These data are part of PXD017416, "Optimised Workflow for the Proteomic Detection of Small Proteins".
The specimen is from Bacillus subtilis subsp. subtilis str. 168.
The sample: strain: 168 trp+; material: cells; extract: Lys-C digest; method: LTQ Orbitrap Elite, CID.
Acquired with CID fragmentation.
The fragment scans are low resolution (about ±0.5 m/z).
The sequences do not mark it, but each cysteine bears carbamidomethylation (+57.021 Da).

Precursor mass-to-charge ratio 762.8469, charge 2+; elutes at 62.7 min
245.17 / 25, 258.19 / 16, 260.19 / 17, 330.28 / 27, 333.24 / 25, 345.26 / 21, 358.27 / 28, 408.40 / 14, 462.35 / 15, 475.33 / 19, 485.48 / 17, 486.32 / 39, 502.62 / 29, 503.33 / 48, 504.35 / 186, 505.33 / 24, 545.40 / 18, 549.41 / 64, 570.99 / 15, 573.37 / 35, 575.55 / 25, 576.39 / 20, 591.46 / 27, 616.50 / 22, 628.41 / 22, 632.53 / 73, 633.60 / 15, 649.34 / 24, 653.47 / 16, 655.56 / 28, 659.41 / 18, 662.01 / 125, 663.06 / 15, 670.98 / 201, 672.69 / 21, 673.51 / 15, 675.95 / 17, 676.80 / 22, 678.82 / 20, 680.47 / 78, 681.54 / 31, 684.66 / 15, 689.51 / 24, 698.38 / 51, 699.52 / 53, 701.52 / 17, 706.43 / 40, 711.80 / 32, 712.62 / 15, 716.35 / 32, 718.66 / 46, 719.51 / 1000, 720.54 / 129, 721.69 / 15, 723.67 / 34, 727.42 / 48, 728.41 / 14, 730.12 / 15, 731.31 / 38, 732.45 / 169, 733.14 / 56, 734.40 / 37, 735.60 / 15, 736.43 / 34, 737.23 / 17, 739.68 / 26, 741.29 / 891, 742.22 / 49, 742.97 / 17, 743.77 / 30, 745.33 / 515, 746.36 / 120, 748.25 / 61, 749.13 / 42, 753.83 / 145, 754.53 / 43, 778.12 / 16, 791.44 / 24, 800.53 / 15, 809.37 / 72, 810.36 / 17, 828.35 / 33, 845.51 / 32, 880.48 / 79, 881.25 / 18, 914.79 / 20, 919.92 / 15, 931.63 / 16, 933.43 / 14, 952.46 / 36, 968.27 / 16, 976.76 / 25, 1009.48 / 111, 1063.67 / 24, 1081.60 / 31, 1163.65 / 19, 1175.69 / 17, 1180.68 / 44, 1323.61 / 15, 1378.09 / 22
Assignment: LACK[Carbamyl]EAEMSEWK
Probability: 85%
Intensity explained: 20% | Bond coverage: 10 of 11 | Organism: Bacillus subtilis
Annotated peaks: {"333.24": "y2", "345.26": "b3", "462.35": "y3", "549.41": "y4", "628.41": "b5-NH3", "662.01": "y10-H2O²⁺", "670.98": "y10²⁺", "680.47": "y5", "681.54": "y5 13C", "698.38": "b6-H2O", "706.43": "y11²⁺", "716.35": "b6", "753.83": "p-H2O²⁺", "791.44": "y6-H2O", "809.37": "y6", "810.36": "y6 13C", "845.51": "b7", "880.48": "y7", "1009.48": "y8", "1063.67": "b9", "1180.68": "y9"}